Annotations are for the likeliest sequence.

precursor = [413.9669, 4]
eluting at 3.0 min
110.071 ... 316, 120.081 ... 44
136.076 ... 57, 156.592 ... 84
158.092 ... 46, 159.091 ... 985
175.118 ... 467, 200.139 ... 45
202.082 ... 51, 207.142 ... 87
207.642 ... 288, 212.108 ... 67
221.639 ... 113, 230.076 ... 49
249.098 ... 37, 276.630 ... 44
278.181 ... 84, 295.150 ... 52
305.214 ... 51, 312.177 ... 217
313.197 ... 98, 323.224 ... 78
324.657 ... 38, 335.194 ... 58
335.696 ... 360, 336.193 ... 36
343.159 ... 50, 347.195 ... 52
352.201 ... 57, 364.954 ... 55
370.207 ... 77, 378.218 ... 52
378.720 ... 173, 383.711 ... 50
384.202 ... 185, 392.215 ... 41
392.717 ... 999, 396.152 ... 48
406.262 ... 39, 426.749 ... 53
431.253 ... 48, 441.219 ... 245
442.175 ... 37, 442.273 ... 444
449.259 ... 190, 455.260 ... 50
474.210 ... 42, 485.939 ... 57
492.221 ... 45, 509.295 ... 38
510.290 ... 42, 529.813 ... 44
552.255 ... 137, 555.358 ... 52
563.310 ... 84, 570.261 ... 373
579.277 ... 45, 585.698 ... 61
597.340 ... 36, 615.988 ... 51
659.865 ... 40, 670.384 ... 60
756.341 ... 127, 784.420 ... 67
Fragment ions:
y_1 +R: 175.12
y_2 +H: 312.18
y_2++: 156.59
y_3 +E: 441.22
y_4 +E: 570.26
y_5 +W: 756.34
b_1 +(tmtpro)-H: 442.27
b_1++: 221.64
b_2 +L: 555.36
b_2++: 278.18
b_3 +D: 670.38
b_3++: 335.70
b_4 +N: 784.42
b_4++: 392.72
b_5++ +L: 449.26
y_1-NH3: 158.09
y_2-NH3: 295.15
y_3-H2O++: 212.11
y_4-H2O: 552.26
y_4-H2O++: 276.63
b_4-H2O++: 383.71
b_4-NH3++: 384.20
int(DN-CO): 202.08
int(DN): 230.08
int(LDN): 343.16
int(EEH): 396.15
H immonium: 110.07
W immonium: 159.09
whole tag: 305.21
Matches:
- (tmtpro)-HLDNLWEEHR: 99%
Intensity explained: 73%; Bond coverage: 9 of 9; Source protein: E3 ubiquitin-protein ligase RNF14 (RNF14, Q9UBS8); Protein positions: 109-118; Species: Homo sapiens; Measured neutral mass: 1651.838 Da; Order not shown by the fragments: none

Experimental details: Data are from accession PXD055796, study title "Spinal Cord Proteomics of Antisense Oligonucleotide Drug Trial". In terms of species, the sample is from Homo sapiens. Experimental condition: run type: fraction series; material: spinal cord tissue; extract: high-pH reversed-phase peptide fraction; fraction: 62. Proteolysis was carried out with trypsin. The measurements used Orbitrap Astral as the mass spectrometer and HCD for fragmentation.